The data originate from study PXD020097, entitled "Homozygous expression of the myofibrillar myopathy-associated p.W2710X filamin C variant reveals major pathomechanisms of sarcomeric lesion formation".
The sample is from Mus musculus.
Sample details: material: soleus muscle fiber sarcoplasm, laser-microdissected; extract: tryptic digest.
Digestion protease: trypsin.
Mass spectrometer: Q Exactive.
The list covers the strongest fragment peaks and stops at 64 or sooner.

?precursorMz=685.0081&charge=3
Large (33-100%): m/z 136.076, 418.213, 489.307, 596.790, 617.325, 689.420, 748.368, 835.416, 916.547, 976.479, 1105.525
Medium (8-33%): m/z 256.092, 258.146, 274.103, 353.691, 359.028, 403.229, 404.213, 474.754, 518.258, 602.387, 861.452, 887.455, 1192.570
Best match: H(cam)RLQNEIEDLMVDVER (0.35); alternatively (cam)-HRLQNEIEDLMVDVER (0.30)
Labelled peaks under the best match: 403.229 = y3, 518.258 = y4, 617.325 = y5, 748.368 = y6, 861.452 = y7, 976.479 = y8, 1105.525 = y9, 353.691 = b5++, 835.416 = b6, 418.213 = b6++, 474.754 = b7++, 1192.570 = b9, 596.790 = b9++